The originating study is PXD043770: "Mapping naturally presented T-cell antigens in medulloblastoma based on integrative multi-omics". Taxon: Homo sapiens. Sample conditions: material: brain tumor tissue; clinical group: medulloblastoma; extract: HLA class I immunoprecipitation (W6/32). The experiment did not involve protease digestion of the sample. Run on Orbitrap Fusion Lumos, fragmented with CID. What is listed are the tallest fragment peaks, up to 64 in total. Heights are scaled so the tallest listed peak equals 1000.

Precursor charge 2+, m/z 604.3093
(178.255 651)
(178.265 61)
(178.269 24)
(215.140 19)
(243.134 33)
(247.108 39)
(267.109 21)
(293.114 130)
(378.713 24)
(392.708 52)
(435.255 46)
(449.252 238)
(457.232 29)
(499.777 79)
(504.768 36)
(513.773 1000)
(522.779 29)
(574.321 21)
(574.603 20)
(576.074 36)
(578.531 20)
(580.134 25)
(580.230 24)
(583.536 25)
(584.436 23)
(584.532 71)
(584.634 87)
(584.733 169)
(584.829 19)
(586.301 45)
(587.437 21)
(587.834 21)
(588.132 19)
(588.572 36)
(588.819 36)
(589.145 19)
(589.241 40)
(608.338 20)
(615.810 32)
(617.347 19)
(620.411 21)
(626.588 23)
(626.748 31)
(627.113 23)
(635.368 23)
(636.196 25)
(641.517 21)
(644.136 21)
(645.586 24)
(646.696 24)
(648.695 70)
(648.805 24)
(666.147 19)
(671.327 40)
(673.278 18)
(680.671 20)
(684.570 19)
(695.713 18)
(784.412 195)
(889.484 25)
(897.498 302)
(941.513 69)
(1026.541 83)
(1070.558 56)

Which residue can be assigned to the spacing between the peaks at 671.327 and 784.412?
The residue matching the gap of 113.085 is leucine or isoleucine (L/I), residue mass 113.084.

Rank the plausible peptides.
{"HERTFLLEY": "confident, 99%"}

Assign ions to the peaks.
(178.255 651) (unknown)
(178.265 61) (unknown)
(178.269 24) (unknown)
(215.140 19) (int. LE-CO)
(243.134 33) (int. LE)
(247.108 39) (unknown)
(267.109 21) (b(2)+)
(293.114 130) (y(2)-H2O+)
(378.713 24) (unknown)
(392.708 52) (b(6)++)
(435.255 46) (unknown)
(449.252 238) (b(7)++)
(457.232 29) (unknown)
(499.777 79) (unknown)
(504.768 36) (b(8)-H2O++)
(513.773 1000) (b(8)++)
(522.779 29) (unknown)
(574.321 21) (unknown)
(574.603 20) (unknown)
(576.074 36) (unknown)
(578.531 20) (unknown)
(580.134 25) (unknown)
(580.230 24) (unknown)
(583.536 25) (unknown)
(584.436 23) (unknown)
(584.532 71) (unknown)
(584.634 87) (unknown)
(584.733 169) (unknown)
(584.829 19) (unknown)
(586.301 45) (unknown)
(587.437 21) (unknown)
(587.834 21) (unknown)
(588.132 19) (unknown)
(588.572 36) (unknown)
(588.819 36) (unknown)
(589.145 19) (unknown)
(589.241 40) (unknown)
(608.338 20) (unknown)
(615.810 32) (unknown)
(617.347 19) (unknown)
(620.411 21) (unknown)
(626.588 23) (unknown)
(626.748 31) (unknown)
(627.113 23) (unknown)
(635.368 23) (unknown)
(636.196 25) (unknown)
(641.517 21) (unknown)
(644.136 21) (unknown)
(645.586 24) (unknown)
(646.696 24) (unknown)
(648.695 70) (unknown)
(648.805 24) (unknown)
(666.147 19) (unknown)
(671.327 40) (b(5)+)
(673.278 18) (unknown)
(680.671 20) (unknown)
(684.570 19) (unknown)
(695.713 18) (unknown)
(784.412 195) (b(6)+)
(889.484 25) (unknown)
(897.498 302) (b(7)+)
(941.513 69) (y(7)+)
(1026.541 83) (b(8)+)
(1070.558 56) (y(8)+)

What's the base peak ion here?
The ion b(8)++ accounts for m/z 513.773: the first 8 residues (HERTFLLE), charge 2+.